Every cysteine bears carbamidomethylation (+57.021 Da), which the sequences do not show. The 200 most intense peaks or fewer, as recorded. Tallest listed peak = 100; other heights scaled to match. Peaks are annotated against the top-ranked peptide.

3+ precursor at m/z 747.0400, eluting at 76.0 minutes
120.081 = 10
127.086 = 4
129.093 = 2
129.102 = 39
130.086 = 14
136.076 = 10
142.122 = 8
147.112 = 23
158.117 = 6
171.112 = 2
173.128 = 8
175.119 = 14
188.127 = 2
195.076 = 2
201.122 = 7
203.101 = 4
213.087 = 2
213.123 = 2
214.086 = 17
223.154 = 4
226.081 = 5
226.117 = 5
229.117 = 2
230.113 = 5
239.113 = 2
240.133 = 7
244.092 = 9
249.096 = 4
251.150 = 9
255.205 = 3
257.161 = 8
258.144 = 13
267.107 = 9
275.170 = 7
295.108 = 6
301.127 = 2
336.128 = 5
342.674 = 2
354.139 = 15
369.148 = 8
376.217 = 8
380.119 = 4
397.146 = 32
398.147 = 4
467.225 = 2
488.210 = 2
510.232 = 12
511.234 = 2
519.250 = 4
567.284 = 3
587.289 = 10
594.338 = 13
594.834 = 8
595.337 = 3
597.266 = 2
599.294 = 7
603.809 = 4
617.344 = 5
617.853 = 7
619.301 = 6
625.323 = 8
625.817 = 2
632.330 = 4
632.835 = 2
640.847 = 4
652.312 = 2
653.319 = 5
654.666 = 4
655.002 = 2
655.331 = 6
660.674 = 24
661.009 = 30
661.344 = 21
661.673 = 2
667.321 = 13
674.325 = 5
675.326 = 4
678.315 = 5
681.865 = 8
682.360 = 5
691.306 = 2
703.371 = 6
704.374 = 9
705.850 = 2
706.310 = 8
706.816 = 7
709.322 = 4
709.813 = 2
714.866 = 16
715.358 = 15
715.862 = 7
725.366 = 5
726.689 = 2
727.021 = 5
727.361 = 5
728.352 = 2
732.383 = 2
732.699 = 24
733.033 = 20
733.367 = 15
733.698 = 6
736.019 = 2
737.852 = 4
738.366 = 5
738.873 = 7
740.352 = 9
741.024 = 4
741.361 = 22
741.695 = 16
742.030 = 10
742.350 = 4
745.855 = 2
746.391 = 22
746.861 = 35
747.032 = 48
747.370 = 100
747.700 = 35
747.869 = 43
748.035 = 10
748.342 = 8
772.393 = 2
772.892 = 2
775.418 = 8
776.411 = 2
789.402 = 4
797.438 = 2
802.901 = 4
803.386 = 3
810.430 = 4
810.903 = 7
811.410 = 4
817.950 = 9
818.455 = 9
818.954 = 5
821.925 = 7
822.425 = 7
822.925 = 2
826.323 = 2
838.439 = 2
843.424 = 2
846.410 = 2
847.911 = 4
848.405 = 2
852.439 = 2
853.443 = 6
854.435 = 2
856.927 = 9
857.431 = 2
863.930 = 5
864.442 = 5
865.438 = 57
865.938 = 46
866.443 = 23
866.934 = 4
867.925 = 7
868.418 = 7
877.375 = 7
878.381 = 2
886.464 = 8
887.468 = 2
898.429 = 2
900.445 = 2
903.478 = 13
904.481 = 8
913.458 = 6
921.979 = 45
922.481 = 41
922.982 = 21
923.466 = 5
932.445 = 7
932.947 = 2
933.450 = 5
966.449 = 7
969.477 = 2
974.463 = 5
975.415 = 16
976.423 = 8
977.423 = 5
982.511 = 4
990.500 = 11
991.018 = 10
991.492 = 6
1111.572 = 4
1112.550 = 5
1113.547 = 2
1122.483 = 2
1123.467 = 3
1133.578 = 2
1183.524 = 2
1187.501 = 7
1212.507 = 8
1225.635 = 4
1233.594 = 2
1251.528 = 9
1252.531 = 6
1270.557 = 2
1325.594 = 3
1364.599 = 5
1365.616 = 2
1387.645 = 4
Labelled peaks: 147.11 [y1]; 275.17 [y2]; 376.22 [y3]; 619.30 [y5]; 877.38 [y7]; 1387.65 [y12]; 772.39 [y13^2]; 821.93 [y14^2]; 865.44 [y15^2]; 921.98 [y16^2]; 990.50 [y17^2]; 660.67 [y17^3]; 397.15 [b3]; 510.23 [b4]; 597.27 [b5]; 852.44 [b7]; 625.32 [b11^2]; 681.87 [b12^2]; 810.90 [b14^2]; 867.93 [b15^2]; 932.45 [b16^2]; 129.10 [y1-H2O]; 130.09 [y1-NH3]; 257.16 [y2-H2O]; 258.14 [y2-NH3]; 856.93 [y15-NH3^2]; 913.46 [y16-NH3^2]; 678.32 [b6-H2O]; 974.46 [b17-NH3^2]; 369.15 [a3]; 741.02 [parent-H2O^3]; 741.36 [parent-NH3^3]; 747.03 [parent^3]; 467.23 [internal EHLS]; 398.15 [b3+i]; 511.23 [b4+i]; 661.01 [y17^3+i]; 661.34 [y17^3+2i]; 661.67 [y17^3+3i]; 682.36 [b12^2+i]; 741.70 [parent-NH3^3+i]; 742.03 [parent-NH3^3+2i]; 747.37 [parent^3+i]; 747.70 [parent^3+2i]; 748.04 [parent^3+3i]; 772.89 [y13^2+i]; 811.41 [b14^2+i]; 822.43 [y14^2+i]; 822.93 [y14^2+2i]; 857.43 [y15-NH3^2+i]; 865.94 [y15^2+i]; 866.44 [y15^2+2i]; 878.38 [y7+i]; 922.48 [y16^2+i]; 922.98 [y16^2+2i]; 932.95 [b16^2+i]
Proposed sequence: (carb)-SEHLSVRPQTALEENETQK
P(correct): 0.90
Lower-ranked matches: none close
Mods: carbamylation on the N-terminus
Precursor error: +4.7 ppm
Backbone bonds with an ion: 13 of 18
Protein: Small ribosomal subunit protein mS23 (MRPS23, Q9Y3D9)
Precursor neutral mass: 2238.098 Da
Residues the ladder does not order: S1-E2, P8-A11

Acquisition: The sample material stems from Homo sapiens. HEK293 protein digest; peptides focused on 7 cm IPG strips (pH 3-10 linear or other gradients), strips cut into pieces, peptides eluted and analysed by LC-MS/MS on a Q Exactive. Sample details: run type: fraction series; strain: HEK293; material: cells; dose: 250 µg peptide; fraction: 03. The proteins underwent trypsin digestion. Peptides were fragmented with HCD.